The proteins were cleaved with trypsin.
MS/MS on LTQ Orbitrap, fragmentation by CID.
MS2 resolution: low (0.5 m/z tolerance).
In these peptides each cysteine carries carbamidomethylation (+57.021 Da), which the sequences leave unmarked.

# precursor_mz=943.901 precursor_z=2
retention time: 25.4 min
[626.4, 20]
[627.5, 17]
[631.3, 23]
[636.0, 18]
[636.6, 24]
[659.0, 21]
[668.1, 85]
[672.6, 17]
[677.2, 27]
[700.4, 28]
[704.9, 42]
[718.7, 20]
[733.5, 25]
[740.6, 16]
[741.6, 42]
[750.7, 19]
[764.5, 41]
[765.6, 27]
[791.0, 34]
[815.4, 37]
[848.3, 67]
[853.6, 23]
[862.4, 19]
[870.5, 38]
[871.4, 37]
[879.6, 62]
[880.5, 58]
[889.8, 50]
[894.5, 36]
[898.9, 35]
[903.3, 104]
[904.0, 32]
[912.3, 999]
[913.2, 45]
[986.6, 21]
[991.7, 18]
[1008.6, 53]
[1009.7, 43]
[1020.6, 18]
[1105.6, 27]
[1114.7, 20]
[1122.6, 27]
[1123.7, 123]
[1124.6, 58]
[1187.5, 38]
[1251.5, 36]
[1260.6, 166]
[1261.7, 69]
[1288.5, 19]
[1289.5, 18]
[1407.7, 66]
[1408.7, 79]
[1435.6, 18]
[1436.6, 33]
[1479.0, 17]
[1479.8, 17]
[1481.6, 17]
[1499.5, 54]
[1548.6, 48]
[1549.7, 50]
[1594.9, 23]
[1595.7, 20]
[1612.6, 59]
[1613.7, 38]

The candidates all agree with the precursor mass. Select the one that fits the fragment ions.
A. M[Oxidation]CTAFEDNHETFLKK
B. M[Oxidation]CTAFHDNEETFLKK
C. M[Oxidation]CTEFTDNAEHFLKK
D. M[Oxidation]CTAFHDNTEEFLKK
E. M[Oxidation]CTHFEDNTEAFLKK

Selected: B, M[Oxidation]CTAFHDNEETFLKK. Series b and y, matched ions: 15 for A, 19 for B, 8 for C, 14 for D and 6 for E.

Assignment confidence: secure
Ion assignments: y5 (636.6), b11-H2O^2 (668.1), b6 (764.5), y14^2 (870.5), y7 (894.5), y8 (1008.6), y8 iso1 (1009.7), b9 (1122.6), y9 (1123.7), y9 iso1 (1124.6), b10 (1251.5), y10 (1260.6), y10 iso1 (1261.7), y11 (1407.7), b12 (1499.5), b13 (1612.6), b13 iso1 (1613.7)